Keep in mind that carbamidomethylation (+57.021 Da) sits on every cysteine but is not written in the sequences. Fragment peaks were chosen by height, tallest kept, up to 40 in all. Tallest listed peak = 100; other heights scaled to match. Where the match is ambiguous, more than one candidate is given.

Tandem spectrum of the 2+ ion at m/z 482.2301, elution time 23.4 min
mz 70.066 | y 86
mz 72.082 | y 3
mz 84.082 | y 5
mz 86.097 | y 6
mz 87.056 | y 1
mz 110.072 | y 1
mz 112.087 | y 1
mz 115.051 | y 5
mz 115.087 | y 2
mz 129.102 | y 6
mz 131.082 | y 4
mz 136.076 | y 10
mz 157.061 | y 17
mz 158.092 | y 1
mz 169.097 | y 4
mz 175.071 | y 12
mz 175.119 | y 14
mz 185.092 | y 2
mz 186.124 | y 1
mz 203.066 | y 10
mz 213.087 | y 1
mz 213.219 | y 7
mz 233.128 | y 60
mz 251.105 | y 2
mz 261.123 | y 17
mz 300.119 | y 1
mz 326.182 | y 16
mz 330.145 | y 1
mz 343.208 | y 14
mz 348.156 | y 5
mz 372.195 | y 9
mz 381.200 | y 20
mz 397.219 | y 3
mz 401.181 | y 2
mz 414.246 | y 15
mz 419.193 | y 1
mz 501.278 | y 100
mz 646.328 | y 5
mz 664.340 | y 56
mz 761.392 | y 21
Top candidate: SDPYSAPAR - 99%
Modified residues: none | Chemical formula: C41H62N12O15 | Precursor mass error: -0.1 ppm | Measured neutral mass: 962.446 Da | Order not fixed by the main ion series: S1-D2, P7-A8
Fragment ions: 501.278 y5, 70.066 imm(P), 233.128 internal-PY-CO, 664.340 y6, 761.392 y7, 381.200 y7++, 261.123 internal-PY, 326.182 y3-NH3, 414.246 y4, 175.119 y1, 343.208 y3, 175.071 a2, 203.066 b2, 136.076 imm(Y), 372.195 y7-H2O++, 646.328 y6-H2O, 348.156 internal-PYS, 169.097 internal-AP, 397.219 y4-NH3, 185.092 internal-DP-CO, 330.145 internal-PYS-H2O, 213.087 internal-DP, 419.193 internal-PYSA, 158.092 y1-NH3, 112.087 imm(R-NH3), 300.119 b3

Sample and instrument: Sample: Dreissena polymorpha. The sample was digested using trypsin. The peptides were measured on Q Exactive HF.